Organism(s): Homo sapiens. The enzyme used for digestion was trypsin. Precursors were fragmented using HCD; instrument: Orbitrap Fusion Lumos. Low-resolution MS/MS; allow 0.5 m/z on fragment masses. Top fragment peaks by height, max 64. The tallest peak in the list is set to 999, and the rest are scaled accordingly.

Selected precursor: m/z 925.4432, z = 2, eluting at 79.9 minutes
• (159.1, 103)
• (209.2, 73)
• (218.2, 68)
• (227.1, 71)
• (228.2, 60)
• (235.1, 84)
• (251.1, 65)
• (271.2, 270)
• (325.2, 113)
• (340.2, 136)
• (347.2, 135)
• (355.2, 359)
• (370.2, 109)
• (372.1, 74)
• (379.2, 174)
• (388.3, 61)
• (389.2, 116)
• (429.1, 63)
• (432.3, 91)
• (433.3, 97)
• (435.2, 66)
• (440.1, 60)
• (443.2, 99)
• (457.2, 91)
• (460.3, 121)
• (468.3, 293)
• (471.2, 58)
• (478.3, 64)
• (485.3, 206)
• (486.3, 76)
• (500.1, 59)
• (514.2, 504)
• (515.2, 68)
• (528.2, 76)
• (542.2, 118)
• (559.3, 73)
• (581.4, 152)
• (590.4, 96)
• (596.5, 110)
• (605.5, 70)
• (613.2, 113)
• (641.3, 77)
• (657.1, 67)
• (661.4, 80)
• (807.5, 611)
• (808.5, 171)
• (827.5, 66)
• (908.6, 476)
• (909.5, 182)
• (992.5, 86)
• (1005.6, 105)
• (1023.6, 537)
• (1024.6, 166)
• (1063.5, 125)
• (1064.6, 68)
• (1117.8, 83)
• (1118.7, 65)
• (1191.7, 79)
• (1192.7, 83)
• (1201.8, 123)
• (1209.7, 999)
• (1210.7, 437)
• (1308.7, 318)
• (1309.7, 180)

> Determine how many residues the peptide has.
Peptide length = 16 residues.

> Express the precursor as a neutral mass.
1848.872 Da, which is the difference m/z − 1.00728 multiplied by 2.

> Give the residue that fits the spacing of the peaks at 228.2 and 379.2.
The spacing of 151.0 matches cysteine (C) with trioxidation, whose residue mass is 151.0.

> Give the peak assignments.
1209.7 y10 | 807.5 y7 | 1023.6 y9 | 514.2 a5 | 908.6 y8 | 1210.7 y10 iso1 | 355.2 y3 | 1308.7 y11 | 468.3 y4 | 909.5 y8 iso1 | 1309.7 y11 iso1 | 379.2 b4 | 808.5 y7 iso1 | 1024.6 y9 iso1 | 581.4 y5 | 542.2 b5 | 613.2 a6 | 596.5 y10-H2O++ | 1005.6 y9-H2O | 159.1 Imm-W | 1192.7 y10-NH3 | 1191.7 y10-H2O | 641.3 b6 | 605.5 y10++ | 218.2 y2 | 827.5 b7 | 228.2 b3

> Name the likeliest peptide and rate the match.
1) GIGC(+47.98)YVWDTPEILHAK (probable)

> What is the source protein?
Nebulin (NEB, P20929), residues 6554 to 6569.

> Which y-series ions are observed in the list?
y2, y3, y4, y5, y7, y8, y9, y10 and y11.

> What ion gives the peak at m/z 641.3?
For m/z 641.3, the assignment is b6: the first 6 residues (GIGCYV), charge 1+.